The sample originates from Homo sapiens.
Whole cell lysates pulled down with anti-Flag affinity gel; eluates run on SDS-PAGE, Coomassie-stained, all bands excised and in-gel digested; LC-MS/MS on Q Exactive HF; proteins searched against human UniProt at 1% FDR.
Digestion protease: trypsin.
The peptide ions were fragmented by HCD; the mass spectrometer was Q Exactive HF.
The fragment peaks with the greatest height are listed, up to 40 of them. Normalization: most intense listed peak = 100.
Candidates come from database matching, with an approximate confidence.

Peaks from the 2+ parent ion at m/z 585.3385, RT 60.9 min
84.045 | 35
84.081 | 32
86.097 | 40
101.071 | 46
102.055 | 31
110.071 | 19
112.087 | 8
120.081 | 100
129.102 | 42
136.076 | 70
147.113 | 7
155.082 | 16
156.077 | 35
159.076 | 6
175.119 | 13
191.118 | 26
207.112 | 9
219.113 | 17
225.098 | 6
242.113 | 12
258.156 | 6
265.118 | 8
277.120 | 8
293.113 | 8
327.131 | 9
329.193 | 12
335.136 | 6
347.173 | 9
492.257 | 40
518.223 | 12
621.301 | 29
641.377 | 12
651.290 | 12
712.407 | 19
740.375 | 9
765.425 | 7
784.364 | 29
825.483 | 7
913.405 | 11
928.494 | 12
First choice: KLYTGPGLAIH, favoured, 70%
Interpreted peaks: 84.081: Imm-K-NH3, 86.097: Imm-L/I, 110.071: Imm-H, 136.076: Imm-Y, 156.077: y1, 765.425: y8, 928.494: y9